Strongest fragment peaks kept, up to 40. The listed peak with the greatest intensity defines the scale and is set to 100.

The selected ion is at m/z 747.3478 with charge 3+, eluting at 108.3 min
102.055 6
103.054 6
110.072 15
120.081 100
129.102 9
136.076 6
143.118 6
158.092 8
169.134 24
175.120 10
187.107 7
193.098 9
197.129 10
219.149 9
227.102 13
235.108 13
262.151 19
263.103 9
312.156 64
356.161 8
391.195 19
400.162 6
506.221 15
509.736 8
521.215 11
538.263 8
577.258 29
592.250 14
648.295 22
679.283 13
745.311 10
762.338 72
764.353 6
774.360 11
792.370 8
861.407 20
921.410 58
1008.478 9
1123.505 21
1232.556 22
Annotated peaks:
175.120,y1 +R
262.151,y2 +S
391.195,y3 +E
506.221,y4 +D
577.258,y5 +A
648.295,y6 +A
762.338,y7 +N
861.407,y8 +V
1008.478,y9 +F
1123.505,y10 +D
521.215,b3 +[Carbamidomethyl]-YYH
592.250,b4 +A
679.283,b5 +S
792.370,b6 +L
921.410,b7 +E
509.736,b8^2 +P
1232.556,b10 +VD
158.092,y1-17
745.311,y7-17
774.360,b6-18
193.098,a1
356.161,a2
169.134,internal PV-28
197.129,internal PV
227.102,internal EP
235.108,internal DF-28
263.103,internal DF
312.156,internal PVD
102.055,E immonium
110.072,H immonium
120.081,F immonium
136.076,Y immonium
Hits: {"[Carbamidomethyl]-YYHASLEPVDFVNAADESR": "55%", "YYH[Carbamidomethyl]ASLEPVDFVNAADESR": "15%", "none of these": "30%"}
The peaks do not settle the modification site.

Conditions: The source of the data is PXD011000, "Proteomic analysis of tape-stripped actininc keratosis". Material from Homo sapiens was analysed. The digesting enzyme was trypsin. Mass spectrometer Q Exactive, fragmentation HCD.